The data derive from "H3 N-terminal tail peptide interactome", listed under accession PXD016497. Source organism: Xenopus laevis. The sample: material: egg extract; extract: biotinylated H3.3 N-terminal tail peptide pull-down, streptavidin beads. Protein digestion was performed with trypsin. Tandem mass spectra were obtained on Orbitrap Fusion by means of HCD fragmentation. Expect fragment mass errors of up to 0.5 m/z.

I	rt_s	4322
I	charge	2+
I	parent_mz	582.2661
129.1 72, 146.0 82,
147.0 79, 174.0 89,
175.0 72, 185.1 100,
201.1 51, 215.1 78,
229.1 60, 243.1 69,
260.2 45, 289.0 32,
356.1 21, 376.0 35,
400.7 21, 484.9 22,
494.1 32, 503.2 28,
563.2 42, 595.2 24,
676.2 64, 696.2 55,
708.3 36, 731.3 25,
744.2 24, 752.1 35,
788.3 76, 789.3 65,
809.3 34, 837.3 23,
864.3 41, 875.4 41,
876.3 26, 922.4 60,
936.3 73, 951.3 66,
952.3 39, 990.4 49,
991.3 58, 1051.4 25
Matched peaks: 260.2 is y2, 731.3 is y6, 788.3 is y7, 875.4 is y8, 990.4 is y9, 174.0 is b1, 289.0 is b2, 376.0 is b3, 676.2 is b6, 129.1 is y1-H2O, 146.0 is a1, 876.3 is y8+i
ID: [Acetyl]-MDSGDQDLLK
Confidence: 0.99
PTMs: acetylation on the N-terminus; Calculated mass: 1162.5176 Da; Precursor error: +0.0 ppm; Share of listed intensity explained: 32%; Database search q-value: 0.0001; Residues whose order the peaks leave open: D5-Q6, D7-L8, L9-K10